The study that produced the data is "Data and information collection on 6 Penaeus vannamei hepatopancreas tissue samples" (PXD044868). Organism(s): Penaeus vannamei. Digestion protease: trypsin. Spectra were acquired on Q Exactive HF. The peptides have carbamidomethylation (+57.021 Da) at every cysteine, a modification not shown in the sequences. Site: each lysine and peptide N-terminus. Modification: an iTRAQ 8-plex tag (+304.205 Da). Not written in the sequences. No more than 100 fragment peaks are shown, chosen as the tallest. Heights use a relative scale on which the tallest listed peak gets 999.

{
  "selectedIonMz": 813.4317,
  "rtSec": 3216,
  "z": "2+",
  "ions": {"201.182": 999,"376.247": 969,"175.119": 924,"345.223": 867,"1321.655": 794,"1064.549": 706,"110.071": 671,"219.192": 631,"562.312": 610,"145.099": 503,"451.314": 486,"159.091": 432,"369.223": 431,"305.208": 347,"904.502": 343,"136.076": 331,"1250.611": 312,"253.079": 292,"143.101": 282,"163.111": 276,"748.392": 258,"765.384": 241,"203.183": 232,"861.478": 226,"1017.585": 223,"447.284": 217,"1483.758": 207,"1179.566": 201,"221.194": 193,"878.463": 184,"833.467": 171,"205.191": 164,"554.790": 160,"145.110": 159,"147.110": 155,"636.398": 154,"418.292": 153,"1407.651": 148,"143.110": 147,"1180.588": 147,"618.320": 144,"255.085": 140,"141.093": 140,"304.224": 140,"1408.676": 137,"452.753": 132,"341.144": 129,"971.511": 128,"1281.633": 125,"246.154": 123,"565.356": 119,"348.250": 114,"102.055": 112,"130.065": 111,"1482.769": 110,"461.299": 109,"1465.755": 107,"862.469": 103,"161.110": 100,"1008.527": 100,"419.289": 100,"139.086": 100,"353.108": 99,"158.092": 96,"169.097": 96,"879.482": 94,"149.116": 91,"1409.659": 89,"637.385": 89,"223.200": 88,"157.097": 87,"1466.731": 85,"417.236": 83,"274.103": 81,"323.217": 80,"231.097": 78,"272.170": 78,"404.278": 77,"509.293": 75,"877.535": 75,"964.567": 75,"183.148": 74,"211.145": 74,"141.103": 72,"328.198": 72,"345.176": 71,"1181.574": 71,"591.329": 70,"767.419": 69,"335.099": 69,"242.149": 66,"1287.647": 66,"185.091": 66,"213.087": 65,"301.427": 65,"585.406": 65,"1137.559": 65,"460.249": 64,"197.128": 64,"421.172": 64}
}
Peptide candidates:
1) AADWLFSADVAR: high
Modifications: only the fixed ones | Theoretical neutral mass: 1624.8516 Da | Error: -1.7 ppm | Explained intensity: 37% | Cleavages seen: 10 of 11 | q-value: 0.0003 | Protein match: Putative sarcosine dehydrogenase, mitochondrial isoform 1 (C7M84_018320, A0A3R7NQ54) | Protein positions: 378-389 | Species: Penaeus vannamei | Stretches of unproven order: S7-A8
Annotation: 175.119 is y1+, 246.154 is y2+, 345.223 is y3+, 460.249 is y4+, 618.320 is y6+, 765.384 is y7+, 878.463 is y8+, 1064.549 is y9+, 1179.566 is y10+, 1250.611 is y11+, 376.247 is b1+, 447.284 is b2+, 562.312 is b3+, 748.392 is b4+, 861.478 is b5+, 1008.527 is b6+, 1281.633 is b9+, 158.092 is y1-NH3+, 328.198 is y3-NH3+, 348.250 is a1+, 419.289 is a2+, 274.103 is int. SAD, 421.172 is int. FSAD, 159.091 is W immonium, 305.208 is cleaved tag